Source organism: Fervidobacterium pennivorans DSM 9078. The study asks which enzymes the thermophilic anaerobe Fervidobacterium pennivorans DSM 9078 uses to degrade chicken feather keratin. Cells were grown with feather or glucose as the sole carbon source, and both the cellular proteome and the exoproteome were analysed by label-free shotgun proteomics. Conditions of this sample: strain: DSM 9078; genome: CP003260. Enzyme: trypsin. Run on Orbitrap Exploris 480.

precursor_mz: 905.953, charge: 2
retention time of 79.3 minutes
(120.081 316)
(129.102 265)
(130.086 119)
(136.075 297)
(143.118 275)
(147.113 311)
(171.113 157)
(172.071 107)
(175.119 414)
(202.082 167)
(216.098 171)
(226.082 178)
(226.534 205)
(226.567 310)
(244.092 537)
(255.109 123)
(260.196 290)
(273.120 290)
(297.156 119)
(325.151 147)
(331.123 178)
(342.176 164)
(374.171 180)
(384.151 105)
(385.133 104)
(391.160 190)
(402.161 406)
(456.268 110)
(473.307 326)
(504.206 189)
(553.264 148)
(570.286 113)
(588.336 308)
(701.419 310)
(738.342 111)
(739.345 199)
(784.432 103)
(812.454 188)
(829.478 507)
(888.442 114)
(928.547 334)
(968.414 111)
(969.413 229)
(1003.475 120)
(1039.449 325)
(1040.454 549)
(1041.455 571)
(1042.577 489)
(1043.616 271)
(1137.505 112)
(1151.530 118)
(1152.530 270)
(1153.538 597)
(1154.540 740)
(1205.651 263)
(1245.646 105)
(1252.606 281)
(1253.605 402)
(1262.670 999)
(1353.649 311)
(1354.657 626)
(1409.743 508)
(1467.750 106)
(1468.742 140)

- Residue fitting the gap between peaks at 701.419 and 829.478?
  For a gap of 128.059, the match is glutamine (Q), with residue mass 128.059.

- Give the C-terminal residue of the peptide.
  Lysine [K].

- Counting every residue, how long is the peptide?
  Residue count: 16.

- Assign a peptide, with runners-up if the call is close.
  1) ASNEFGYNVQLDNVLK, near certain, 99%

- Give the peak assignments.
  120.08 F immonium
129.10 y1-H2O
130.09 y1-NH3
136.08 Y immonium
147.11 y1
255.11 b3-H2O
260.20 y2
273.12 b3
331.12 SNE internal
342.18 NVQ internal
384.15 b4-H2O
385.13 b4-NH3
391.16 NEF internal
402.16 b4
456.27 y8-NH3 2+
473.31 y4
588.34 y5
701.42 y6
812.45 y7-NH3
829.48 y7
928.55 y8
1042.58 y9
1205.65 y10
1245.65 y11-NH3
1262.67 y11
1409.74 y12